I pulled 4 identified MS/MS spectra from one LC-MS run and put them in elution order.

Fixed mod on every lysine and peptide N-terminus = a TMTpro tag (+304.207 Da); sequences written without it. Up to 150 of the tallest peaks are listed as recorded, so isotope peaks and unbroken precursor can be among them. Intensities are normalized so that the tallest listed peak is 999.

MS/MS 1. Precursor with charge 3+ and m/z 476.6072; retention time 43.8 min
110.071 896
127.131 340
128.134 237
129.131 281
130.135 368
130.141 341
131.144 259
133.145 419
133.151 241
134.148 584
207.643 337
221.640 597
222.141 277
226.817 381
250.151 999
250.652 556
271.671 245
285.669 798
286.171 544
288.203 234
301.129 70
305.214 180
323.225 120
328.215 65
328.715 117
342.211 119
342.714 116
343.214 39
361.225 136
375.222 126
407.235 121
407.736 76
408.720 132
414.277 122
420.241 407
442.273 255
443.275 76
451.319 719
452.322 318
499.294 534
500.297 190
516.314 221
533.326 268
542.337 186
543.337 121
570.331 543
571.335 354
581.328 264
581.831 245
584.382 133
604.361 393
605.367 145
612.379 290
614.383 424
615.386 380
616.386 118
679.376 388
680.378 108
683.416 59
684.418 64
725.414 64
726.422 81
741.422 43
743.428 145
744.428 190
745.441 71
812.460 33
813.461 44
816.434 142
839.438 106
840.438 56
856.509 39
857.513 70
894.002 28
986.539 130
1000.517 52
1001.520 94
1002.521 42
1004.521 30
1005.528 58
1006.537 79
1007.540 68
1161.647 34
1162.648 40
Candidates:
  HGLHYVELR (prob. 99%)
PTMs: only the fixed ones; Calculated mass: 1426.8006 Da; Precursor error: -0.6 ppm; Intensity explained: 50%; Bond coverage: 6 of 8; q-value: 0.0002; Observed mass: 1426.800 Da
Fragment ions: [(110.071, "imm. H"), (127.131, "tag reporter"), (128.134, "tag reporter"), (129.131, "tag reporter"), (130.135, "tag reporter"), (130.141, "tag reporter"), (131.144, "tag reporter"), (133.145, "tag reporter"), (133.151, "tag reporter"), (134.148, "tag reporter"), (221.640, "b1++"), (222.141, "b1++ isotope"), (250.151, "b2++"), (250.652, "b2++ isotope"), (288.203, "y2"), (301.129, "internal HY"), (305.214, "whole tag"), (375.222, "b4++"), (408.720, "y6++"), (414.277, "a1"), (442.273, "b1"), (443.275, "b1 isotope"), (499.294, "b2"), (500.297, "b2 isotope"), (516.314, "y4"), (584.382, "a3"), (612.379, "b3"), (679.376, "y5"), (680.378, "y5 isotope"), (816.434, "y6"), (986.539, "y8")]
Probably mixed in: HGALEYK (3+), giving y1 451.319, b3 570.331, y2 614.383, b4 683.416, y3 743.428, b5 812.460, y4 856.509

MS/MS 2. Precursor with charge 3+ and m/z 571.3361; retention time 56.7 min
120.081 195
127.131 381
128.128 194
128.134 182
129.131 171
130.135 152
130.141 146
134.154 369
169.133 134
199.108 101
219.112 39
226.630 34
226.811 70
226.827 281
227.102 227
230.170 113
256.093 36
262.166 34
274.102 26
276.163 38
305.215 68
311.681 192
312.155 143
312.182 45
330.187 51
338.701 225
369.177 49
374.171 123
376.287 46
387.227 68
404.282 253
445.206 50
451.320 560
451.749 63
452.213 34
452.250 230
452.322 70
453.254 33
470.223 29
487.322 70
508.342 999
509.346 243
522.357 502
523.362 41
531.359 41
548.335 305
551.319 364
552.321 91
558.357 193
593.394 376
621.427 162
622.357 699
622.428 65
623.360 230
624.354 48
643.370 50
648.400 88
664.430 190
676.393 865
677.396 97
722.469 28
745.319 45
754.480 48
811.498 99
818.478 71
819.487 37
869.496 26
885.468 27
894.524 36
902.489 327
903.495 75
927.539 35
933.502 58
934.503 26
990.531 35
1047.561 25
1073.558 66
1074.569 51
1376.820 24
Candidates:
  M(ox)VAPVDGTIGK (prob. 99%)
PTMs: oxidation on M1; Calculated mass: 1710.9835 Da; Precursor error: +1.7 ppm; Intensity explained: 52%; Bond coverage: 9 of 10; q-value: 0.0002; Observed mass: 1710.986 Da
Fragment ions: [(127.131, "tag reporter"), (128.128, "tag reporter"), (128.134, "tag reporter"), (129.131, "tag reporter"), (130.135, "tag reporter"), (130.141, "tag reporter"), (134.154, "tag reporter"), (256.093, "internal DGT-H2O"), (274.102, "internal DGT"), (305.215, "whole tag"), (312.155, "internal PVD"), (369.177, "internal PVDG"), (451.320, "y1"), (452.250, "b1"), (453.254, "b1 isotope"), (470.223, "internal PVDGT"), (487.322, "b2-CH4SO"), (508.342, "y2"), (509.346, "y2 isotope"), (551.319, "b2"), (552.321, "b2 isotope"), (558.357, "b3-CH4SO"), (621.427, "y3"), (622.357, "b3"), (622.428, "y3 isotope"), (623.360, "b3 isotope"), (722.469, "y4"), (754.480, "b5-CH4SO"), (818.478, "b5"), (819.487, "b5 isotope"), (894.524, "y6"), (933.502, "b6"), (934.503, "b6 isotope"), (990.531, "b7"), (1073.558, "b8-H2O"), (1074.569, "b8-H2O isotope")]

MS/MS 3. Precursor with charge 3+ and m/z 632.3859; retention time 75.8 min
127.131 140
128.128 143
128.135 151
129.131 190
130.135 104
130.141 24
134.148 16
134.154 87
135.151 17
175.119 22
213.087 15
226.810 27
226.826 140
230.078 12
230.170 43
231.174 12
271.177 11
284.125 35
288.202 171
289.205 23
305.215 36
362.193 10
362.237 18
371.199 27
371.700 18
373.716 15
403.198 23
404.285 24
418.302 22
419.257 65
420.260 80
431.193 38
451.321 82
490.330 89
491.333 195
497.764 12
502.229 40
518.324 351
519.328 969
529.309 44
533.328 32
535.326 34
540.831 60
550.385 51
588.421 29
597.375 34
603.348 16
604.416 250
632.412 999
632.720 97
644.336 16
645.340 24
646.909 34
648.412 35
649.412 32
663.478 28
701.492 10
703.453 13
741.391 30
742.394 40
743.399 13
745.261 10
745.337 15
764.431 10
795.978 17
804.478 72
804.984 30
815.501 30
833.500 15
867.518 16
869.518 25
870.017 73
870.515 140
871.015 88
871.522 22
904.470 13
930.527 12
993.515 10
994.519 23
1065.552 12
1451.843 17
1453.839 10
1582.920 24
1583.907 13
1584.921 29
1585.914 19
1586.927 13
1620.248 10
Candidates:
  EKVDLVISDLR (prob. 90%)
PTMs: only the fixed ones; Calculated mass: 1894.1385 Da; Precursor error: -1.4 ppm; Intensity explained: 23%; Bond coverage: 7 of 10; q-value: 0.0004; Observed mass: 1894.136 Da
Fragment ions: [(127.131, "tag reporter"), (128.128, "tag reporter"), (128.135, "tag reporter"), (129.131, "tag reporter"), (130.135, "tag reporter"), (130.141, "tag reporter"), (134.148, "tag reporter"), (134.154, "tag reporter"), (135.151, "tag reporter"), (175.119, "y1"), (271.177, "y2-NH3"), (288.202, "y2"), (289.205, "y2 isotope"), (305.215, "whole tag"), (540.831, "b4++"), (597.375, "b5++"), (603.348, "y5"), (646.909, "b6++"), (703.453, "b7++"), (804.478, "b9++"), (804.984, "b9++ isotope"), (815.501, "y7"), (930.527, "y8")]

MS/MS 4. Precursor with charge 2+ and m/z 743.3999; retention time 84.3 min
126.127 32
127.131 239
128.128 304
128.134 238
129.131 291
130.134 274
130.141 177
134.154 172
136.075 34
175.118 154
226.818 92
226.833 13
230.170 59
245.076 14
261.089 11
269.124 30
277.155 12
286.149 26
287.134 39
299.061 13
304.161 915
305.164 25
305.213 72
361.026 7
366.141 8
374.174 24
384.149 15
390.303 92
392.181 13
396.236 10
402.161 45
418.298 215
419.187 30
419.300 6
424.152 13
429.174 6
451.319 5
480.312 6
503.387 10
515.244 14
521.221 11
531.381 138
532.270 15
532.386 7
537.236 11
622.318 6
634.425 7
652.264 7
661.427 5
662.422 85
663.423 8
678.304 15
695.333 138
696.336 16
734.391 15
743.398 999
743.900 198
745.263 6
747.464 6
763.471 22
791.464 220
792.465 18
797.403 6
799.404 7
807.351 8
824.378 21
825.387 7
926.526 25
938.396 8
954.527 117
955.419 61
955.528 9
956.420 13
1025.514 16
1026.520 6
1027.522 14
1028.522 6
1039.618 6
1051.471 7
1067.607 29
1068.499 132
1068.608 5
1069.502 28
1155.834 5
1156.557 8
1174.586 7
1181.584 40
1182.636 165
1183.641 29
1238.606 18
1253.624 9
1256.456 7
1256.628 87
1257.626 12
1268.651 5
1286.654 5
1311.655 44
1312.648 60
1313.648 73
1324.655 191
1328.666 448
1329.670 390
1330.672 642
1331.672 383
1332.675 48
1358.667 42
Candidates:
  IIMEYLDER (prob. 99%)
PTMs: only the fixed ones; Calculated mass: 1484.7870 Da; Precursor error: -1.1 ppm; Intensity explained: 68%; Bond coverage: 8 of 8; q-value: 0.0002; Observed mass: 1484.785 Da
Fragment ions: [(126.127, "tag reporter"), (127.131, "tag reporter"), (128.128, "tag reporter"), (128.134, "tag reporter"), (129.131, "tag reporter"), (130.134, "tag reporter"), (130.141, "tag reporter"), (134.154, "tag reporter"), (136.075, "imm. Y"), (175.118, "y1"), (245.076, "internal DE"), (261.089, "internal ME"), (277.155, "internal YL"), (286.149, "y2-H2O"), (287.134, "y2-NH3"), (304.161, "y2"), (305.164, "y2 isotope"), (305.213, "whole tag"), (374.174, "internal IME"), (390.303, "a1"), (392.181, "internal YLD"), (402.161, "y3-NH3"), (418.298, "b1"), (419.187, "y3"), (419.300, "b1 isotope"), (424.152, "internal MEY"), (503.387, "a2"), (515.244, "y4-NH3"), (521.221, "internal EYLD"), (531.381, "b2"), (532.270, "y4"), (532.386, "b2 isotope"), (537.236, "internal IMEY"), (634.425, "a3"), (662.422, "b3"), (663.423, "b3 isotope"), (678.304, "y5-NH3"), (695.333, "y5"), (696.336, "y5 isotope"), (734.391, "prec-H2O++"), (743.398, "prec++"), (743.900, "prec++ isotope"), (763.471, "a4"), (791.464, "b4"), (792.465, "b4 isotope"), (807.351, "y6-NH3"), (824.378, "y6"), (825.387, "y6 isotope"), (926.526, "a5"), (938.396, "y7-NH3"), (954.527, "b5"), (955.419, "y7"), (955.528, "b5 isotope"), (956.420, "y7 isotope"), (1039.618, "a6"), (1051.471, "y8-NH3"), (1067.607, "b6"), (1068.499, "y8"), (1068.608, "b6 isotope"), (1069.502, "y8 isotope"), (1182.636, "b7"), (1183.641, "b7 isotope")]

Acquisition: Digestion of the proteins employed trypsin. The mass spectrometer used for acquisition was Orbitrap Fusion Lumos.